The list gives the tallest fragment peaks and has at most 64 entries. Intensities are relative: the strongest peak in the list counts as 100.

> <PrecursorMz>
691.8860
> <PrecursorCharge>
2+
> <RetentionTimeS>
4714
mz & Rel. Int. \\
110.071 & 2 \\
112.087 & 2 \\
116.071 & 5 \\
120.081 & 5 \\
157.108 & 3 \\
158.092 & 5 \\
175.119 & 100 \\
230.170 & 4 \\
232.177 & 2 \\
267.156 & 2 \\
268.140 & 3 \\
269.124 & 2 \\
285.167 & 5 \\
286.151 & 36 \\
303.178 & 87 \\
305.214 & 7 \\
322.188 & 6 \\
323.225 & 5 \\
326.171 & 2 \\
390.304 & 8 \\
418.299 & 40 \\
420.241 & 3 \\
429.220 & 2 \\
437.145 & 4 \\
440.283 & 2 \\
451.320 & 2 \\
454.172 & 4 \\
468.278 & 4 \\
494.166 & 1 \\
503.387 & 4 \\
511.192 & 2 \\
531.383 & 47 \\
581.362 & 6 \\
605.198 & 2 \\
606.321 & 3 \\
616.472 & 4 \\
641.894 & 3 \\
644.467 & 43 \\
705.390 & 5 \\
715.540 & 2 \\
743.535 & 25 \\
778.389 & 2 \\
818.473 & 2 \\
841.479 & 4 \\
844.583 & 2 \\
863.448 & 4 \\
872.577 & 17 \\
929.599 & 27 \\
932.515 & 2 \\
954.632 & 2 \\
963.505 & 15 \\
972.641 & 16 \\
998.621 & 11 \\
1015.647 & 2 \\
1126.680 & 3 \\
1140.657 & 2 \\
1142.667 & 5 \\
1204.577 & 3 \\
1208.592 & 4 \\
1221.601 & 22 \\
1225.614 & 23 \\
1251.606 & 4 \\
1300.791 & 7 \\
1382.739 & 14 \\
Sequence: (+304.21)-LIIVEGC(+47.98)QR
Posterior probability: 0.90
Error: +1.1 ppm
Matched intensity: 69%
Precursor neutral mass: 1381.757 Da
Residues whose order the peaks leave open: none
Explained peaks: y(1) at 175.119, y(2) at 303.178, y(3) at 454.172, y(4) at 511.192, b(1) at 418.299, b(2) at 531.383, b(3) at 644.467, b(4) at 743.535, b(5) at 872.577, b(6) at 929.599, y(1)-H2O at 157.108, y(1)-NH3 at 158.092, y(2)-H2O at 285.167, y(2)-NH3 at 286.151, y(3)-NH3 at 437.145, y(4)-NH3 at 494.166, a(1) at 390.304, a(2) at 503.387, a(3) at 616.472, a(4) at 715.540, a(5) at 844.583, imm R-NH3 at 112.087, intact tag at 305.214

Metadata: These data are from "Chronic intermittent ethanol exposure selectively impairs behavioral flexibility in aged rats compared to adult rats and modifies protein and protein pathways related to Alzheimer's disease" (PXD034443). In terms of species, the sample is from Rattus norvegicus. Conditions of this sample: material: hippocampus; time: aged (70 weeks old at start); tmt mix: ethanol gavage and water gavage rats; fraction: 3. The proteins had been digested by trypsin. Data acquired on Q Exactive HF.